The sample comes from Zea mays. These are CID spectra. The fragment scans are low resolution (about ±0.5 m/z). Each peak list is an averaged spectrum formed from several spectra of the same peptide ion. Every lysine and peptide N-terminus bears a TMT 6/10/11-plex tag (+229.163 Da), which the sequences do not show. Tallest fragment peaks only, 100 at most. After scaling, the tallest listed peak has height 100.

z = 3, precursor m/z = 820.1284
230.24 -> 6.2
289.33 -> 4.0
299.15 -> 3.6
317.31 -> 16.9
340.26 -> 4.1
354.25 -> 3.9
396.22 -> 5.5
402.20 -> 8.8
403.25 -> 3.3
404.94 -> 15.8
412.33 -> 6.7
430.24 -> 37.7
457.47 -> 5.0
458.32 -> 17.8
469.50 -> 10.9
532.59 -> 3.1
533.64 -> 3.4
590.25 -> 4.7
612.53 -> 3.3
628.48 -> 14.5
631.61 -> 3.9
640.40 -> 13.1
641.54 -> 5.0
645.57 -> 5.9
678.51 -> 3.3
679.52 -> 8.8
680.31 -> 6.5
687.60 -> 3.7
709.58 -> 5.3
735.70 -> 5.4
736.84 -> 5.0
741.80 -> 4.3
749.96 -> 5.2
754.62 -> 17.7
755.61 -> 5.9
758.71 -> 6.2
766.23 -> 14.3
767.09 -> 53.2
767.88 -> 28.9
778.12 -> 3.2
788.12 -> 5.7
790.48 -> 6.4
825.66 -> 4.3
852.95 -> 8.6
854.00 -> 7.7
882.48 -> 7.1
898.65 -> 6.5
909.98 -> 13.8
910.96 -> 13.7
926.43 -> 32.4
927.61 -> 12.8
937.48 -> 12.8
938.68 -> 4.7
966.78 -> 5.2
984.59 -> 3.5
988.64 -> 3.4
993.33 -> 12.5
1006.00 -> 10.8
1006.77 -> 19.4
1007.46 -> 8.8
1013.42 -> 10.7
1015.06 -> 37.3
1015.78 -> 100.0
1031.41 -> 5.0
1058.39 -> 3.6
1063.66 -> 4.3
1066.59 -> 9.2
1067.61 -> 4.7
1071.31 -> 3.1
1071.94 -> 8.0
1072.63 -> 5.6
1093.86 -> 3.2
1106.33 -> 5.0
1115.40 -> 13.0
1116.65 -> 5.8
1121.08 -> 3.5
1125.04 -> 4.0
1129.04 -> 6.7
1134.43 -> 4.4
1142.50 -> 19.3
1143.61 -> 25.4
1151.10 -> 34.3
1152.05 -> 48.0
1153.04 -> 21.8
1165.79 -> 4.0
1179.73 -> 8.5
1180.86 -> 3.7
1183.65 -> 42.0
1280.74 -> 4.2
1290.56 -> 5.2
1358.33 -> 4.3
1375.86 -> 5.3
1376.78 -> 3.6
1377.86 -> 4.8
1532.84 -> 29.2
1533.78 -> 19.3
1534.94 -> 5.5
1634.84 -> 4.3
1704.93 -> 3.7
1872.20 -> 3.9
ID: SLPLNATPQQLEEEFKR - 0.99
Modified residues: only the fixed ones | Elemental formula: C104[13C]8H182N26[15N]2O33 | Intensity explained: 40%
Ion assignments: 679.52 y3+; 340.26 y3++; 404.94 y4++; 937.48 y5+; 469.50 y5++; 1066.59 y6+; 1179.73 y7+; 1532.84 y10+; 767.09 y10++; 1704.93 y12+; 852.95 y12++; 909.98 y13++; 966.78 y14++; 1015.06 y15++; 1071.94 y16++; 317.31 b1+; 430.24 b2+; 754.62 b5+; 825.66 b6+; 926.43 b7+; 1142.50 b16++; 790.48 y4-H2O+; 1006.00 y15-H2O++; 412.33 b2-H2O+; 289.33 a1+; 402.20 a2+; 640.40 b4+ or b10++; 755.61 b5+ isotope; 927.61 b7+ isotope; 1067.61 y6+ isotope; 1180.86 y7+ isotope; 1533.78 y10+ isotope